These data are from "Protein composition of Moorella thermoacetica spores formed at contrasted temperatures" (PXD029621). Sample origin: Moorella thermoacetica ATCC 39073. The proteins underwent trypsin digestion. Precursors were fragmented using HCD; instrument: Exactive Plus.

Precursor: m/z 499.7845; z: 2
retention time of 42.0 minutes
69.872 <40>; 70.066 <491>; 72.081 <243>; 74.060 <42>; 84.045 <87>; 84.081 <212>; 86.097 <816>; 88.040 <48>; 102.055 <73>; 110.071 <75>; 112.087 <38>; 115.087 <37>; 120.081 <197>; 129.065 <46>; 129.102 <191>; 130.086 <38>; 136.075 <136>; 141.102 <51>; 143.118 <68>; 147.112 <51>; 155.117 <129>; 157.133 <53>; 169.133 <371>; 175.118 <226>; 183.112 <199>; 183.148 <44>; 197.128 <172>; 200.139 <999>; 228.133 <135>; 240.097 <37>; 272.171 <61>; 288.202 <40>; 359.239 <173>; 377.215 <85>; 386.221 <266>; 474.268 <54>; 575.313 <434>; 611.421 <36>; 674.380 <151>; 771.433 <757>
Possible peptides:
- NLPVTDALR: near certain
Calculated monoisotopic mass: 997.5556 Da
Precursor error: -1.2 ppm
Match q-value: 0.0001
Observed mass: 997.554 Da
Assigned peaks:
175.118 y(1)
288.202 y(2)
359.239 y(3)
474.268 y(4)
575.313 y(5)
674.380 y(6)
771.433 y(7)
386.221 y(7)²⁺
228.133 b(2)
377.215 y(7)-H2O²⁺
200.139 a(2)
169.133 int. PV-CO
197.128 int. PV
70.066 imm P
72.081 imm V
74.060 imm T
86.097 imm L/I
88.040 imm D
112.087 imm R-NH3